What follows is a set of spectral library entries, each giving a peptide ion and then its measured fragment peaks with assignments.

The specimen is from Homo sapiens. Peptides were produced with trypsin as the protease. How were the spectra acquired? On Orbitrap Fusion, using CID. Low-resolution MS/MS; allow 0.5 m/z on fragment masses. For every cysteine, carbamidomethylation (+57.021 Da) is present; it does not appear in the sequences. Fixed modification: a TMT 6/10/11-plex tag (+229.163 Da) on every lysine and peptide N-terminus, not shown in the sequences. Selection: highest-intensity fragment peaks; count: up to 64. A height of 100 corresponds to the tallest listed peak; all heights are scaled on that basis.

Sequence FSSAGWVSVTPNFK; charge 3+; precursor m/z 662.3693
(367.89,21) = y4++
(376.24,8) = y1
(418.54,21) = y5++
(433.55,4)
(482.67,8)
(483.34,5)
(511.27,4) = y7++
(515.84,2)
(517.52,11) = b8-H2O++
(523.24,3)
(526.18,3)
(527.09,3)
(529.06,2)
(566.82,32) = b9-H2O++
(567.48,26)
(568.29,2)
(576.11,14) = b9++
(602.15,13)
(604.43,5) = b4-H2O
(616.39,2)
(617.42,4)
(620.02,3)
(626.64,100) = b10++
(628.86,4)
(629.57,6)
(633.79,4)
(634.43,6)
(637.49,3) = y3
(647.45,2)
(649.23,4)
(650.67,4)
(651.54,3)
(653.15,3)
(654.35,3)
(656.61,13) = p-H2O+++
(677.82,2)
(717.38,3) = y4-NH3
(733.36,2)
(734.45,51) = y4
(735.55,23) = y4 iso1
(743.88,8)
(752.03,3)
(752.95,5)
(805.62,7)
(806.49,4)
(821.62,4)
(830.65,3)
(835.38,26) = y5
(836.38,15) = y5 iso1
(837.50,2)
(842.48,3)
(843.43,3)
(845.22,10)
(865.49,4) = b6
(867.41,3)
(902.08,3)
(903.11,3)
(964.67,5)
(1021.59,3) = y7
(1150.66,5) = b9
(1151.71,3) = b9 iso1
(1152.68,3)
(1251.71,7) = b10
(1252.59,5) = b10 iso1
Probability correct: 99%

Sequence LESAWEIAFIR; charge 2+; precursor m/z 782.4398
(230.29,10)
(315.40,8) = a1
(343.18,15) = b1
(376.22,10)
(435.35,11) = y3
(444.20,9) = a2
(472.43,43) = b2
(489.20,8) = y4-NH3
(529.74,11)
(559.34,26) = b3
(602.46,8)
(619.39,46) = y5
(630.27,32) = b4
(638.93,10)
(653.66,9)
(654.53,10)
(658.60,10)
(702.46,13)
(703.63,8)
(715.74,21)
(719.53,8)
(725.78,11)
(731.90,7)
(744.53,7)
(748.44,28) = y6
(749.44,8) = y6 iso1
(751.29,7)
(757.96,7)
(760.55,10)
(761.67,19)
(763.88,12)
(765.13,9)
(767.73,29)
(773.47,42) = p-H2O++
(776.10,8)
(816.26,20)
(820.77,8)
(855.65,12)
(881.27,8)
(883.74,7)
(890.76,9)
(899.39,8)
(934.65,34) = y7
(937.28,8)
(945.50,100) = b6
(975.75,9)
(980.66,15)
(981.57,8)
(991.12,11)
(1005.49,16) = y8
(1058.48,32) = b7
(1059.82,18)
(1092.57,41) = y9
(1093.43,16) = y9 iso1
(1129.65,41) = b8
(1221.67,42) = y10
(1223.96,7)
(1276.69,31) = b9
(1334.69,14)
(1389.83,14) = b10
(1405.78,34)
(1406.89,44)
(1408.08,24)
(1409.03,11)
Probability correct: 99%